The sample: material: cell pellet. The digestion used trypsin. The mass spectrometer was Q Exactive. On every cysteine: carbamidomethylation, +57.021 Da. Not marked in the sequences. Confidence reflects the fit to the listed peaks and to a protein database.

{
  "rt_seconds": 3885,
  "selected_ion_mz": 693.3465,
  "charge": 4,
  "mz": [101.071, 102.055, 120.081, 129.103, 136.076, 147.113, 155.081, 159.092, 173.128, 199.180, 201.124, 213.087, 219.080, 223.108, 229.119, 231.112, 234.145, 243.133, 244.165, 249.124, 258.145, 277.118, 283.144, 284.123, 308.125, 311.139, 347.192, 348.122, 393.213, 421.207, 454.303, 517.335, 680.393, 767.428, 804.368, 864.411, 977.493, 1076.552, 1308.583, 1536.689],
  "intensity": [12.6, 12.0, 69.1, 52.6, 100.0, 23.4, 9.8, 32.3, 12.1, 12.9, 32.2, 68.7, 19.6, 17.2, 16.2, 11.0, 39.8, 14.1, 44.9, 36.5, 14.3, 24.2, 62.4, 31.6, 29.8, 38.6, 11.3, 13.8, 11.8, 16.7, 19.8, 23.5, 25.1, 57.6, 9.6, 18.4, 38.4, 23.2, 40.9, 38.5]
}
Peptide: VEKDTDRDYWLDAPDALSYGLISK
Match probability: 0.90
Molecular formula: C124H188N30O42 | Monoisotopic mass: 2769.3497 Da | Error: +2.6 ppm | Intensity explained: 49% | Source protein: ATP-dependent Clp protease proteolytic subunit (clpP, A0A0B7GZ26) | Residues: 163-186 | Measured neutral mass: 2769.357 Da | Order not shown by the fragments: V1-E2, K3-W10, L11-D12, P14-L17, G20-I22
Matched peaks:
- imm(E), 102.055
- y_1-H2O+, 129.103
- imm(Y), 136.076
- y_1+, 147.113
- imm(W), 159.092
- a_2+, 201.124
- b_2+, 229.119
- y_2+, 234.145
- int(DAP), 284.123
- int(SYG), 308.125
- int(LSYG), 421.207
- y_5+, 517.335
- y_6+, 680.393
- y_7+, 767.428
- b_13++, 804.368
- b_10+, 1308.583
- b_12+, 1536.689